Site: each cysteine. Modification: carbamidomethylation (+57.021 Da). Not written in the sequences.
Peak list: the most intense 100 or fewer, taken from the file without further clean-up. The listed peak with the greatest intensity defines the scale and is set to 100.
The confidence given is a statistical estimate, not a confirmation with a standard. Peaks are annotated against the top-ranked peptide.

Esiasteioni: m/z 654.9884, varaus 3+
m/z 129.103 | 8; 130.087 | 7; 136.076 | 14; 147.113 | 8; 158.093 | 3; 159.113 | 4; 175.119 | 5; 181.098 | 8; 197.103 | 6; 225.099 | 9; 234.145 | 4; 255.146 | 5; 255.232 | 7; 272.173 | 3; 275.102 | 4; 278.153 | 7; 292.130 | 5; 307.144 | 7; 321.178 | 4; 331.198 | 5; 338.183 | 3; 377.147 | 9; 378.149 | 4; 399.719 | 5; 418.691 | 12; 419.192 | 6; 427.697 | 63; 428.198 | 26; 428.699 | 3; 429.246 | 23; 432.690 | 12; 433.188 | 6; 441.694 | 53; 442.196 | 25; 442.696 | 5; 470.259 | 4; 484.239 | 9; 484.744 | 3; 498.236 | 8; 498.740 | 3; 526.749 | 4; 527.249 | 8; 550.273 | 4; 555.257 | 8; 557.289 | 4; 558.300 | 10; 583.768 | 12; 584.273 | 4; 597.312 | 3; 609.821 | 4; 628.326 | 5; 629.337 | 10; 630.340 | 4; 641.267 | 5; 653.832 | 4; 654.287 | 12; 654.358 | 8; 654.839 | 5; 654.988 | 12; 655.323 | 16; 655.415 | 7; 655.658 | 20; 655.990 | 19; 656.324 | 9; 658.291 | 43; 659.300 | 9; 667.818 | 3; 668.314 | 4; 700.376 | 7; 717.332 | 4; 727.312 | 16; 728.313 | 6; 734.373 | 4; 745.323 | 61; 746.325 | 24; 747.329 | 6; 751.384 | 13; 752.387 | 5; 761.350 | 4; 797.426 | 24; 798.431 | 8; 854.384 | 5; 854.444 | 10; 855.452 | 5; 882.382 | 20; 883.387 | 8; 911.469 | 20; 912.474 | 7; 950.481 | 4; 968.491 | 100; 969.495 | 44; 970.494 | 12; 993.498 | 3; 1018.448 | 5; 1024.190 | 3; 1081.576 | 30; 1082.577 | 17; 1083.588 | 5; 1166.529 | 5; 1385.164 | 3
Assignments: 158.093 is y(1)-NH3, 175.119 is y(1), 197.103 is internal SH-CO, 225.099 is internal SH, 255.146 is y(2)-NH3, 272.173 is y(2), 338.183 is internal SHL, 432.690 is b(8)-H2O^2, 433.188 is b(8)-H2O^2 isotope, 441.694 is b(8)^2, 442.196 is b(8)^2 isotope, 442.696 is b(8)^2 2nd isotope, 498.236 is b(9)^2, 498.740 is b(9)^2 isotope, 526.749 is b(10)^2, 555.257 is b(11)^2, 558.300 is y(6), 583.768 is b(12)^2, 584.273 is b(12)^2 isotope, 609.821 is y(14)^2, 629.337 is y(7), 630.340 is y(7) isotope, 641.267 is b(6)-NH3, 654.988 is precursor^3, 655.323 is precursor^3 isotope, 655.658 is precursor^3 2nd isotope, 655.990 is precursor^3 3rd isotope, 658.291 is b(6), 659.300 is b(6) isotope, 667.818 is b(14)^2, 668.314 is b(14)^2 isotope, 700.376 is y(8), 717.332 is a(7), 727.312 is b(7)-H2O, 728.313 is b(7)-H2O isotope, 745.323 is b(7), 746.325 is b(7) isotope, 747.329 is b(7) 2nd isotope, 797.426 is y(9), 798.431 is y(9) isotope, 854.384 is a(8), 854.444 is y(10), 855.452 is y(10) isotope, 882.382 is b(8), 883.387 is b(8) isotope, 911.469 is y(11), 912.474 is y(11) isotope, 950.481 is y(12)-H2O, 968.491 is y(12), 969.495 is y(12) isotope, 970.494 is y(12) 2nd isotope, 1081.576 is y(13), 1082.577 is y(13) isotope, 1083.588 is y(13) 2nd isotope, 1166.529 is b(12)
Suggested sequence: RQNSGDSHLGGGPAATAGGPR, probability 99%
Formula: C78H127N31O29 | Theoretical neutral mass: 1961.9416 Da | Matched intensity: 68% | From protein: Sex comb on midleg-like protein 4 (SCML4, Q8N228) | Protein positions: 271-291 | Taxon: Homo sapiens

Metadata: The material is from Homo sapiens. Conditions of this sample: clinical group: histologically normal; time: adult; material: CD4+ T cells; extract: basic reversed-phase peptide fractionation; method: basic reversed-phase fractionation, LTQ Orbitrap Elite; fraction: 11. The proteins were cleaved with trypsin. MS2 fragmentation method: HCD.